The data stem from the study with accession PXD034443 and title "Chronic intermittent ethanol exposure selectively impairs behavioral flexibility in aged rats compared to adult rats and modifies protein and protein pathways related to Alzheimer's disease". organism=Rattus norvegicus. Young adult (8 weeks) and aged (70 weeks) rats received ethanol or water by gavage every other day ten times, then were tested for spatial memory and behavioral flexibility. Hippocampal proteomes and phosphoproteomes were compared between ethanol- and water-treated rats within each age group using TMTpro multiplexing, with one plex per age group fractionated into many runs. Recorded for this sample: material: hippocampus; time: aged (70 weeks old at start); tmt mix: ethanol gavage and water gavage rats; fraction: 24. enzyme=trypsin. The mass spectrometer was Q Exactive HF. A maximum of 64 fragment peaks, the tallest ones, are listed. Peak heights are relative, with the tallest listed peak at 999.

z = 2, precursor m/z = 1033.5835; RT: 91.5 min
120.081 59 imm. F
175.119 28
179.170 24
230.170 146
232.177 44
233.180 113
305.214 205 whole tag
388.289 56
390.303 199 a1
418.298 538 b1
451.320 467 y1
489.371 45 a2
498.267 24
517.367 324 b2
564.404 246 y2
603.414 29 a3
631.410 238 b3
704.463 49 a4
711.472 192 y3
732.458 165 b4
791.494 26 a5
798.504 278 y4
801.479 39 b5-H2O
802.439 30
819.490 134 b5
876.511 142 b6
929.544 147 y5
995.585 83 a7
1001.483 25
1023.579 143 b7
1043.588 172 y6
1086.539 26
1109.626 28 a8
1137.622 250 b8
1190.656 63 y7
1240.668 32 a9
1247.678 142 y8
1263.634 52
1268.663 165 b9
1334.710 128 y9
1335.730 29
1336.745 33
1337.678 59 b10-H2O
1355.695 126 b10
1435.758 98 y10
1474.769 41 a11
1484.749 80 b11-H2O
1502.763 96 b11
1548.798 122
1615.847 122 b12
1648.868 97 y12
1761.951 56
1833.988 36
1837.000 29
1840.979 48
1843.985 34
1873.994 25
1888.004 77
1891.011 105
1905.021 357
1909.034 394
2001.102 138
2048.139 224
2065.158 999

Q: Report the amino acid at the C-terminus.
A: The residue is lysine (K).

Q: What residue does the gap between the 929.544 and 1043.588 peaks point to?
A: A difference of 114.044 is observed; it matches asparagine (N), residue mass 114.043.

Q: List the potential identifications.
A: [+304.2071]-LVNTSGFNMSFLK[+304.2071]
Confidence: very strong

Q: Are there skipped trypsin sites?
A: Missed sites: 0.

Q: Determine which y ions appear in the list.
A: y1, y2, y3, y4, y5, y6, y7, y8, y9, y10 and y12.

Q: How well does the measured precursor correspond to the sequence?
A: Using the theoretical m/z of 1033.5836, one obtains an error of -0.1 ppm.